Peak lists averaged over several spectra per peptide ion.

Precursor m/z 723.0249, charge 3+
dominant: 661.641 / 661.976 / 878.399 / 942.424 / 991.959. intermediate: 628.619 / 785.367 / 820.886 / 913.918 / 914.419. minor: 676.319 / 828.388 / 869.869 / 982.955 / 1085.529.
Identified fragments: 828.388 -> y7 | 1085.529 -> y10 | 676.319 -> y12 2+ | 785.367 -> y14 2+ | 820.886 -> y15 2+ | 878.399 -> y16 2+ | 913.918 -> y17 2+ | 942.424 -> y18 2+ | 628.619 -> y18 3+ | 991.959 -> y19 2+ | 661.641 -> y19 3+ | 982.955 -> y19-H2O 2+ | 661.976 -> y19 3+ isotope | 914.419 -> y17 2+ isotope
Proposed peptide: AIVGAN[+0.9840]AFAHESGIHQDGMLK
Estimated confidence: good
Mods: deamidation on N6 | Formula: C94H147N27O30S | Theoretical neutral mass: 2166.0528 Da | Cleavages seen: 9 of 20 | Residues whose order the peaks leave open: A1-I2, F8-A9, H10-E11, S12-I14, H15-K21

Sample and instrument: Organism(s): Zea mays. Fragmentation technique: CID.